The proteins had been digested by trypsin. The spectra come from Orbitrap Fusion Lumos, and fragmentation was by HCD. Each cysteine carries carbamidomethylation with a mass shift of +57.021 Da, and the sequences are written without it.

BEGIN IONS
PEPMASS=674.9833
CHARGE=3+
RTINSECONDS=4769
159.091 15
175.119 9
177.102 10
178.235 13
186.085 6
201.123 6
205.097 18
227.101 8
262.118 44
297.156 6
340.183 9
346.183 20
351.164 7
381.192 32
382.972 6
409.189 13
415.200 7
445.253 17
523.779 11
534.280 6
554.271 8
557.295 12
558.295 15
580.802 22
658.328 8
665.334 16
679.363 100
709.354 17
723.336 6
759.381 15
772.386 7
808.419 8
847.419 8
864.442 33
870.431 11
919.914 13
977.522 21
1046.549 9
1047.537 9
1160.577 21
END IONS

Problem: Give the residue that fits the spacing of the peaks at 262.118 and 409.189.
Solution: The spacing of 147.071 matches phenylalanine (F), whose residue mass is 147.068.

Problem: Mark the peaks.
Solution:
175.12	y1 +R
346.18	y3 +NG
445.25	y4 +V
679.36	y6 +PH
340.18	y6^2
864.44	y8 +GQ
977.52	y9 +L
205.10	b2 +FG
262.12	b3 +G
409.19	b4 +F
847.42	y8-NH3
1046.55	y10-H3PO4
523.78	y10-H3PO4^2
580.80	y11-H3PO4^2
709.35	y13-H3PO4^2
177.10	a2
381.19	a4
186.09	GQ internal
159.09	immonium W

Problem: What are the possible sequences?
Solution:
1) FGGFVAWNS(+79.97)LGQPHVNGR: 99%

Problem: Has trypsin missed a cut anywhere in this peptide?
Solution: No, none.

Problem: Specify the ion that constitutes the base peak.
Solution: m/z: 679.363 | Ion: y6 | Description: the last 6 residues (PHVNGR), charge 1+

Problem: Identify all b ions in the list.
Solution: b2, b3 and b4.